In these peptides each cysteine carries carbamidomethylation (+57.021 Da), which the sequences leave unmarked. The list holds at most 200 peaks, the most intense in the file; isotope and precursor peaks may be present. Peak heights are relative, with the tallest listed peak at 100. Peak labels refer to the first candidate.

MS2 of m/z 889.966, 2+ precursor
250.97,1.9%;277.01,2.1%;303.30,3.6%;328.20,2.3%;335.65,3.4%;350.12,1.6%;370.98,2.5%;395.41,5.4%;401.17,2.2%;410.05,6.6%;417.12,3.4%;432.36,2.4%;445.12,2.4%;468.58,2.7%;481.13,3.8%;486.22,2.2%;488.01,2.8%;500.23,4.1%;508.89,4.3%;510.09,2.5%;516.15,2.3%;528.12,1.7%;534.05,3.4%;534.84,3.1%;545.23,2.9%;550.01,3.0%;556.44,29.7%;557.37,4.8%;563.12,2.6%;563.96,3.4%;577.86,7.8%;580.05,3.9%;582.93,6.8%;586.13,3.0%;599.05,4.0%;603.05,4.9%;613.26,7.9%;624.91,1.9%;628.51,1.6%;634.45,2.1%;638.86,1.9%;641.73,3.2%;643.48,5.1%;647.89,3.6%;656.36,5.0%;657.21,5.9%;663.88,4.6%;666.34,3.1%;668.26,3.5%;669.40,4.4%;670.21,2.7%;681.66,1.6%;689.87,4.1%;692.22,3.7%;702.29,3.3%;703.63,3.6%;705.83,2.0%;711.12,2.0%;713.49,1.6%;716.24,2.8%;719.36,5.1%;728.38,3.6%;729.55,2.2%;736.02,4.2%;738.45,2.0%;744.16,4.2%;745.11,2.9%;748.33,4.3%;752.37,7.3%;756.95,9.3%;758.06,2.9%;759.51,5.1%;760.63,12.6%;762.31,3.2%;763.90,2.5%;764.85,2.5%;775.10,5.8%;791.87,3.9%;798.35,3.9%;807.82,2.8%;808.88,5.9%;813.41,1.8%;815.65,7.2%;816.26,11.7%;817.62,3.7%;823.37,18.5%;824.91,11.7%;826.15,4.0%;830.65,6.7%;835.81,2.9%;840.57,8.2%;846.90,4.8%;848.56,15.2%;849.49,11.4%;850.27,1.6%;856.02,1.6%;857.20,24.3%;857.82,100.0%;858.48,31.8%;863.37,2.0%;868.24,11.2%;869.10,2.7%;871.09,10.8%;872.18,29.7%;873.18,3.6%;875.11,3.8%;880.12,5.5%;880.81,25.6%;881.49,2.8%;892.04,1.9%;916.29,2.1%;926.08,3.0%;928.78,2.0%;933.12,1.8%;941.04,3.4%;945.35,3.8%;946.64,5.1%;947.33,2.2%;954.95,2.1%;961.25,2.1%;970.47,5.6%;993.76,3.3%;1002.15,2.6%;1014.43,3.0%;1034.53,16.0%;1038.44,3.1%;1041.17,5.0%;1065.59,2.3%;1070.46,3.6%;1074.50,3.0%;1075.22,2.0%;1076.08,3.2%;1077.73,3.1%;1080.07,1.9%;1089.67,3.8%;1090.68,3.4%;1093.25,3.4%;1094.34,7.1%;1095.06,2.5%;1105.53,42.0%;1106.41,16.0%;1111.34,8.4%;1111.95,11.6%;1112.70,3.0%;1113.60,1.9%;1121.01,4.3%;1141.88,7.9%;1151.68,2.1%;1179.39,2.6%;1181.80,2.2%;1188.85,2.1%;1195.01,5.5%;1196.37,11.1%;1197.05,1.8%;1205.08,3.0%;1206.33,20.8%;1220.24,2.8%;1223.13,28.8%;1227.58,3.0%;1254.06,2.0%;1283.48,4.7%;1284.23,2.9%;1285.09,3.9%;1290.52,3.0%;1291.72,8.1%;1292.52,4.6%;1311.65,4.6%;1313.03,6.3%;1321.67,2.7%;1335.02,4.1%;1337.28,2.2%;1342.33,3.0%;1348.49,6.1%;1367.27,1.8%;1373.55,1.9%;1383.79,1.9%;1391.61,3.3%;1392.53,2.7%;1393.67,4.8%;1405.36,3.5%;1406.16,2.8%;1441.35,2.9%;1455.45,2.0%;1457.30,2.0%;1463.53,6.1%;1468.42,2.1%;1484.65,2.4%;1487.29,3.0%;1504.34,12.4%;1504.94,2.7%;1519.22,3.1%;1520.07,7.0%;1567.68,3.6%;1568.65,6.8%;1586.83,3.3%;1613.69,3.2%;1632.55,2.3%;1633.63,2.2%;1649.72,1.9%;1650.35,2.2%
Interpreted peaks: y5 = 556.44 | y6 = 669.40 | y7 = 816.26 | y9 = 1034.53 | y10 = 1105.53 | y11 = 1291.72 | y14 2+ = 760.63 | y15 2+ = 824.91 | b5 = 488.01 | b11 = 1223.13 | b13 = 1391.61 | b14 = 1504.34 | b15 = 1632.55 | b10-NH3 = 1093.25 | b11-NH3 = 1206.33 | precursor-H2O 2+ = 880.81 | y5 iso1 = 557.37 | y10 iso1 = 1106.41 | b13 iso1 = 1392.53 | b15 iso1 = 1633.63
Assignment: MQNGGWAFAM[Oxidation]IPAIKK - secure
Mods: oxidation on M10 | Elemental formula: C81H127N21O20S2 | Calculated mass: 1777.9008 Da | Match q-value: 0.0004 | Taxon: Trichococcus patagoniensis | Observed mass: 1777.917 Da | Order taken from the database: N3-G5, F8-A9, P12-A13

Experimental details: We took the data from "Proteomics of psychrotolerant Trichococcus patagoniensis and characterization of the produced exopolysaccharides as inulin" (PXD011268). The sample was taken from Trichococcus patagoniensis. Recorded for this sample: strain: DSM 18806T; material: cells; treatment: growth at 30 °C; extract: French press lysate, in-gel tryptic digest; fraction: gel slice c. The peptides come from proteins digested with trypsin. MS2 spectra: CID, acquired on LTQ Orbitrap. MS2 resolution: low (0.5 m/z tolerance).